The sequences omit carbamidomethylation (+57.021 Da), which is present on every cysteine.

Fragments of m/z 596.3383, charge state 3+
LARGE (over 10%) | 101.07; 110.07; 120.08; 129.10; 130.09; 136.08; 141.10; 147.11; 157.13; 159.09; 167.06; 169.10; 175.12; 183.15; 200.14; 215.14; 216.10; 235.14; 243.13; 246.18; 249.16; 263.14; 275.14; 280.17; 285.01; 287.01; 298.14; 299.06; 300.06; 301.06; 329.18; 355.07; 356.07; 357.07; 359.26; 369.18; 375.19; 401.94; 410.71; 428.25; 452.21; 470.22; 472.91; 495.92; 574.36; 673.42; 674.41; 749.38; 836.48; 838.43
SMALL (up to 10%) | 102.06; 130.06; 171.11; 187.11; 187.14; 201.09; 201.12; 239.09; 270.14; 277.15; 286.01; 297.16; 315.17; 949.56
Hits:
1. PAEATPLSALYVSQLVK: 99%
Theoretical neutral mass: 1785.9877 Da | Mass error: +3.0 ppm | Explained intensity: 60% | Protein: Aldehyde dehydrogenase (NAD(P)(+)) (DASC09_052760, A0AAV5QTT3) | Position in protein: 218-234 | Order not shown by the fragments: P1-A2, P6-A9, S13-Q14
Ion assignments:
  136.08 Y immonium
  836.48 y7+
  673.42 y6+
  470.22 b5+
  147.11 y1+
  574.36 y5+
  129.10 y1-H2O+
  130.09 y1-NH3+
  452.21 b5-H2O+
  298.14 b3+
  216.10 internal SQ
  329.18 internal SQL
  428.25 internal VSQL
  235.14 internal YV-CO
  749.38 b8-H2O+
  369.18 b4+
  246.18 y2+
  249.16 internal LY-CO
  359.26 y3+
  838.43 b9+
  169.10 b2+
  141.10 a2+
  101.07 Q immonium
  263.14 internal YV
  315.17 internal VSQ
  277.15 internal LY
  270.14 a3+
  201.12 internal LS
  187.11 internal VS
  201.09 internal AE
  102.06 E immonium
  297.16 internal VSQ-H2O

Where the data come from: organism=Saccharomycopsis capsularis. The sample: strain: NRRL Y-17639; genotype: tRNA-Leu(CAG) deletion; material: cells; medium: YPD agar; time: 3 days vegetative growth. The protease here was trypsin. How were the spectra acquired? On Q Exactive, using HCD.